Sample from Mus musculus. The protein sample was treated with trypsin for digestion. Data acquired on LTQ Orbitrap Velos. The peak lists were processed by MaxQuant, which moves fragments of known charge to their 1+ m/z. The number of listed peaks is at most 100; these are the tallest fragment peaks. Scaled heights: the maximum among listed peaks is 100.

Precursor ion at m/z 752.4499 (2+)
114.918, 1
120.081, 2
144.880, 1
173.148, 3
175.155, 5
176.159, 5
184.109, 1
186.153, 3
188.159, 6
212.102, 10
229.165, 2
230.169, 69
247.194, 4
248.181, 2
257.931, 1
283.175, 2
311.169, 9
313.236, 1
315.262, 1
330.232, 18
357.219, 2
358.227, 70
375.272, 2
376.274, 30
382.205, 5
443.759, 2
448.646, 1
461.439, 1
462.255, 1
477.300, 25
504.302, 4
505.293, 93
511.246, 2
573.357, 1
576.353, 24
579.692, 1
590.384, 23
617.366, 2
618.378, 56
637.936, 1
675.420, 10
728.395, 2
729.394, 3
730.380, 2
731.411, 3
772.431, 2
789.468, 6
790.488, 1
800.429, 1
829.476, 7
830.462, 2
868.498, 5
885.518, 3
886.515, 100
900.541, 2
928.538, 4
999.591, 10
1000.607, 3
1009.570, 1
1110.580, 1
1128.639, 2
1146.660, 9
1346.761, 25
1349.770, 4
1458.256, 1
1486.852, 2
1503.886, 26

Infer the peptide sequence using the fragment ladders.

At charge 2+, a precursor m/z of 752.4499 gives a neutral mass of 1502.885 Da.

y ions in order from the C-terminus, measured from water plus a proton (19.018):
y1 376.274: +357.256 = K(+229.16)
y3 576.353: +200.079 = a gap consistent with A + E
y4 675.420: +99.067 = V
y5 789.468: +114.048 = N
y6 886.515: +97.047 = P
y8 1146.660: +260.145 = a gap consistent with F + L/I
Beyond the last y ion, up to the whole peptide (MH+): 357.23 = Q with the terminal +229.16

b ions read from the N-terminal end; the starting point is a proton (1.007):
b1 358.227: +357.220 = Q with the terminal +229.16
b2 505.293: +147.066 = F
b3 618.378: +113.085 = L/I
b5 829.476: +211.098 = a gap consistent with N + P
b6 928.538: +99.062 = V
b7 999.591: +71.053 = A
b8 1128.639: +129.048 = E
Last b ion to whole peptide (MH+, less water): 357.24 = K(+229.16)

The matched peptide reads (+229.16)-QFIPNVAEK(+229.16) and has a calculated mass of 1502.886 Da. The mass differences alone cannot distinguish L from I.

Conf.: very strong
Identified fragments:
y1+ 376.274
y3+ 576.353
y4+ 675.420
y5+ 789.468
y6+ 886.515
y6++ 443.759
y8+ 1146.660
b1+ 358.227
b2+ 505.293
b3+ 618.378
b5+ 829.476
b6+ 928.538
b7+ 999.591
b8+ 1128.639
y5-NH3+ 772.431
y6-H2O+ 868.498
a1+ 330.232
a2+ 477.300
a3+ 590.384
a6+ 900.541
parent+ 1503.886
PN-CO internal 184.109
PN internal 212.102
PNV internal 311.169
PNVA internal 382.205
PNVAE internal 511.246
F immonium 120.081
intact tag 230.169